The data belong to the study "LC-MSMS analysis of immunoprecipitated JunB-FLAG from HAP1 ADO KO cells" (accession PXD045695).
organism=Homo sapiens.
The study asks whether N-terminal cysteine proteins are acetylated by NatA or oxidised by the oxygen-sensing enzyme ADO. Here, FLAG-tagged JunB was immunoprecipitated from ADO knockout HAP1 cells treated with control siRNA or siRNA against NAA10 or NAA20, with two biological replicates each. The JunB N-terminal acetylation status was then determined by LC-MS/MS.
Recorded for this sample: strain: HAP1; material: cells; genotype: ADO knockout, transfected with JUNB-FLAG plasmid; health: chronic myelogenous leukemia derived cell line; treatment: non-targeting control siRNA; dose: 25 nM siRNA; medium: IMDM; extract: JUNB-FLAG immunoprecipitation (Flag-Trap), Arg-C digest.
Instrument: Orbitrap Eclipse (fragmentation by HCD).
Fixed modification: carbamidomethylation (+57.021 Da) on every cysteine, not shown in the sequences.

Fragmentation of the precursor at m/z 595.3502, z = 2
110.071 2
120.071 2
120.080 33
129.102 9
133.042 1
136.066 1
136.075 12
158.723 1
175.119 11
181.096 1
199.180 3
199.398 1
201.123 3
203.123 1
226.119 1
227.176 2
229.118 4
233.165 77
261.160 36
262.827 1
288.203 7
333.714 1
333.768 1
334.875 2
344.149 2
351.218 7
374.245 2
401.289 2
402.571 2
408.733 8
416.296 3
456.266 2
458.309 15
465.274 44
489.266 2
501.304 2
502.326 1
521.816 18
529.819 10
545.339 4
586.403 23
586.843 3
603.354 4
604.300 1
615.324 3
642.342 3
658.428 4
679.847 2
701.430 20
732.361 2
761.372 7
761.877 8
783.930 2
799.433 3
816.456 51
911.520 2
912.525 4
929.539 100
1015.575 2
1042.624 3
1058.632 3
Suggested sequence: FLEVAQITLR
ID confidence: 98%
Runners-up: none found
PTMs: none | Chemical formula: C55H92N14O15 | Error: -0.7 ppm | Share of listed intensity explained: 63% | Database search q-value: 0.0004 | Source protein: Prospero homeobox protein 1 (PROX1, Q92786) | Neutral mass: 1188.686 Da | Order taken from the database: E3-V4, A5-T8
Ions assigned:
immonium F 120.080
y1 175.119
internal EV-CO 201.123
internal EV 229.118
a2 233.165
b2 261.160
y2 288.203
y6++ 351.218
y8-H2O++ 456.266
y8++ 465.274
b4 489.266
y9++ 521.816
precursor-NH3++ 586.843
y6 701.430
y8 929.539
b9 1015.575
y9 1042.624